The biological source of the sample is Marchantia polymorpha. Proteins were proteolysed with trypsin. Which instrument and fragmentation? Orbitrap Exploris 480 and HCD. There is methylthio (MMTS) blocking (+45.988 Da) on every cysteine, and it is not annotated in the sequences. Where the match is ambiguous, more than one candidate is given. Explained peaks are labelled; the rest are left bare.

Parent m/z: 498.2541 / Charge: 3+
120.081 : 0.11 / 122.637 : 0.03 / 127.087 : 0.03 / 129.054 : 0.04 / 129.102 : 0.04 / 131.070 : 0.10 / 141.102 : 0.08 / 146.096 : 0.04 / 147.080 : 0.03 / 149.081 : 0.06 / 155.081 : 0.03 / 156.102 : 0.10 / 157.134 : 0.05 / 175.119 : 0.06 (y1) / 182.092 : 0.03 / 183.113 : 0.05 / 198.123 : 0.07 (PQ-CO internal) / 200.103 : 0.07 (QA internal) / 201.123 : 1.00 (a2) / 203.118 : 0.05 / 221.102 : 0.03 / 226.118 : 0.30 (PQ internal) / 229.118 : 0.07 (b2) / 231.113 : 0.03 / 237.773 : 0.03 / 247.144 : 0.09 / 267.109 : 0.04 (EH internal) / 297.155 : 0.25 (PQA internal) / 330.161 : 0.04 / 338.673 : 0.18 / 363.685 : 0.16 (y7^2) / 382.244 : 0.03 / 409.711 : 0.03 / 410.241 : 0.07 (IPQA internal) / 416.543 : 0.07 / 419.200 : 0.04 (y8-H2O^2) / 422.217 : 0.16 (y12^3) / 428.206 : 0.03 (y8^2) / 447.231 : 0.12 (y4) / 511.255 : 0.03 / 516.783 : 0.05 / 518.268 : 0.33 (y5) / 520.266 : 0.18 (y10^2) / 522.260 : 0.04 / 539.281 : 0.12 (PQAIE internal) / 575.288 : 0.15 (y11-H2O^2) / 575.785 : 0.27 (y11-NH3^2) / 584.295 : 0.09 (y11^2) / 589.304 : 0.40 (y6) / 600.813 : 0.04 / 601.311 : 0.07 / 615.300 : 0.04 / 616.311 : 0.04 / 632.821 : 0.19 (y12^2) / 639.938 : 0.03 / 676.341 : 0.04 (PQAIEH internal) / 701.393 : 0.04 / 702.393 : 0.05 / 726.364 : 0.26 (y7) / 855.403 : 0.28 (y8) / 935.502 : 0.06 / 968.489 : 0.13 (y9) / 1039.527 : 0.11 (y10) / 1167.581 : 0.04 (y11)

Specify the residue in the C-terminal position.
Arginine, i.e. R.

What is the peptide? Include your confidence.
DIPQAIEHAASQGR (0.99)